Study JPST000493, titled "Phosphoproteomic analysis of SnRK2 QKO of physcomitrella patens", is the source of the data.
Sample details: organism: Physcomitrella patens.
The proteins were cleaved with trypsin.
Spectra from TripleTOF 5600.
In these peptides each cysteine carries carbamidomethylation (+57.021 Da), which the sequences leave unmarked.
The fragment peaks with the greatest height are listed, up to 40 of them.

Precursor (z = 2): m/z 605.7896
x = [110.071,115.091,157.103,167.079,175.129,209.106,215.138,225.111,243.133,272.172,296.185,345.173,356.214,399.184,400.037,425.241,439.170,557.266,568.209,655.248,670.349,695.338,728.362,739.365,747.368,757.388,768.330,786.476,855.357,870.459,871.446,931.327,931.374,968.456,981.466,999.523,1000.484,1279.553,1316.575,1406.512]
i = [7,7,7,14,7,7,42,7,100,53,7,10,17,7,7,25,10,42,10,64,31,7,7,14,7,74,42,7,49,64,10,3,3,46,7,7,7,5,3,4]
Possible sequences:
1) IEISLSES[Phospho]PR (prob. 99%)
Modified residues: phosphorylation on S8 | Formula: C48H84N13O21P | Theoretical neutral mass: 1209.5642 Da | Share of listed intensity explained: 80% | Backbone bonds with an ion: 7 of 9 | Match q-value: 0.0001 | Neutral mass: 1209.565 Da
Annotation: 243.133 = b2, 757.388 = y7-H3PO4, 870.459 = y8-H3PO4, 655.248 = y5, 272.172 = y2, 855.357 = y7, 968.456 = y8, 215.138 = a2, 768.330 = y6, 557.266 = y5-H3PO4, 670.349 = y6-H3PO4, 425.241 = b4-H2O, 356.214 = b3, 439.170 = y3, 568.209 = y4, 999.523 = y9-H3PO4